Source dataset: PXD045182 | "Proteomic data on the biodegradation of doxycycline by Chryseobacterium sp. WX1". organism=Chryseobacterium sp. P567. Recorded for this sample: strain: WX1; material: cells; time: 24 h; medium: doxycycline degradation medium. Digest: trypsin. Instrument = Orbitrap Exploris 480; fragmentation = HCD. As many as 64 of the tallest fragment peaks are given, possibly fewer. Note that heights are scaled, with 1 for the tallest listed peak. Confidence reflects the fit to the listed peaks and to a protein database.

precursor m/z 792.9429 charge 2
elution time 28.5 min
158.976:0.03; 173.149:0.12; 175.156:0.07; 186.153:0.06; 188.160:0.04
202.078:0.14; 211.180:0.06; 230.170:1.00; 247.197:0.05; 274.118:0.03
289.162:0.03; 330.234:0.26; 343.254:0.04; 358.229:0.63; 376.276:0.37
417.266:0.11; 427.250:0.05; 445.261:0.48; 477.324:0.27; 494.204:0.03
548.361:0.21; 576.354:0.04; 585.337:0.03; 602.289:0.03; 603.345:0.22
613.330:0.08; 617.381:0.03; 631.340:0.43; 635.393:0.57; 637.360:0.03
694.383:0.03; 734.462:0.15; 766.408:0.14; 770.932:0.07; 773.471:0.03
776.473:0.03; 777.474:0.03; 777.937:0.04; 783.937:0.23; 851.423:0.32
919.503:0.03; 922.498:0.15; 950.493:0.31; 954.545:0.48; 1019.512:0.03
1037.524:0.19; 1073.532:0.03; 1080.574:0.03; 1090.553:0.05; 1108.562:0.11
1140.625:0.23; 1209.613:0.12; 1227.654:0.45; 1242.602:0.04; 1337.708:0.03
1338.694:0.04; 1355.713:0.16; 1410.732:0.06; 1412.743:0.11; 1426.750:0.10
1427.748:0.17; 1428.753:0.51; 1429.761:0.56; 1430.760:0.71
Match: (tmt)-QSWYGVSATK(tmt)
Certainty: 99%
Formula: C67[13C]8H115N15[15N]2O20
Precursor mass error: -0.1 ppm
Explained intensity: 68%
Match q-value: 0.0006
Protein match: TonB-dependent siderophore receptor (EU348_19685, A0A411DSC4)
Residues: 645-654
Neutral mass: 1583.871 Da
Residues the ladder does not order: Y4-G5
Annotation: 230.170 [cleaved tag]; 274.118 [int(SW)]; 330.234 [a1]; 358.229 [b1]; 376.276 [y1]; 417.266 [a2]; 427.250 [b2-H2O]; 445.261 [b2]; 477.324 [y2]; 494.204 [int(SWYG)]; 548.361 [y3]; 603.345 [a3]; 613.330 [b3-H2O]; 617.381 [y4-H2O]; 631.340 [b3]; 635.393 [y4]; 734.462 [y5]; 773.471 [y6-H2O]; 783.937 [precursor-H2O 2+]; 851.423 [b5]; 922.498 [a6]; 950.493 [b6]; 954.545 [y7]; 1019.512 [b7-H2O]; 1037.524 [b7]; 1080.574 [a8]; 1090.553 [b8-H2O]; 1108.562 [b8]; 1140.625 [y8]; 1209.613 [b9]; 1227.654 [y9]